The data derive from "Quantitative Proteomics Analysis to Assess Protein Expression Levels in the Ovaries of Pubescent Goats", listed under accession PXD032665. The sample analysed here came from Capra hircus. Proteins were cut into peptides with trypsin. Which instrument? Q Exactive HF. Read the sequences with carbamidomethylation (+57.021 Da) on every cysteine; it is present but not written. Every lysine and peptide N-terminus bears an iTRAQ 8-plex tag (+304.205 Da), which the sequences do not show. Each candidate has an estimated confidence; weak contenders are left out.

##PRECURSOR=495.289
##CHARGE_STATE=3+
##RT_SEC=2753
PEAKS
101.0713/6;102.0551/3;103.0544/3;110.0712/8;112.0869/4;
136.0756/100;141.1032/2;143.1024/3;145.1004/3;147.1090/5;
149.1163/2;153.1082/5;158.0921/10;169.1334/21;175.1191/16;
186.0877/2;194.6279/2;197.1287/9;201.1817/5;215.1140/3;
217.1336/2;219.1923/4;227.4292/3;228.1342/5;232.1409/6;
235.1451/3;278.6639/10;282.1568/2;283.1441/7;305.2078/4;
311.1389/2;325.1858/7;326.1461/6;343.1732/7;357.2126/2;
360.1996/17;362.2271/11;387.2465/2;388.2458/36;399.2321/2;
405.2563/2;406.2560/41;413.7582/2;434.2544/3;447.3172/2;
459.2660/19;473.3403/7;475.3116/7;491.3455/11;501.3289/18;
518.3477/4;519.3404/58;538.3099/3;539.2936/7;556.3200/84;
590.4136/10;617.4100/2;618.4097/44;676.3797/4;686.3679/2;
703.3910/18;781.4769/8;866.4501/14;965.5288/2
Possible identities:
1. TIVYFPVQGR, 99%
PTMs: only the fixed ones | Calculated monoisotopic mass: 1482.8502 Da | Intensity explained: 79% | Backbone bonds with an ion: 9 of 9
Peak annotations:
imm Y: 136.0756
y(5): 556.3200
b(2): 519.3404
b(3): 618.4097
b(1): 406.2560
internal-PV-CO: 169.1334
y(4): 459.2660
b(2)-H2O: 501.3289
y(6): 703.3910
y(3): 360.1996
y(1): 175.1191
y(7): 866.4501
a(2): 491.3455
a(3): 590.4136
y(5)++: 278.6639
y(1)-NH3: 158.0921
internal-PV: 197.1287
b(4): 781.4769
internal-YF-CO: 283.1441
y(5)-NH3: 539.2936
y(3)-NH3: 343.1732
internal-PVQ: 325.1858
imm Q: 101.0713
y(2): 232.1409
internal-VQ: 228.1342
imm R-NH3: 112.0869
y(2)-NH3: 215.1140
y(8): 965.5288
y(6)-NH3: 686.3679
internal-YF: 311.1389
internal-QG: 186.0877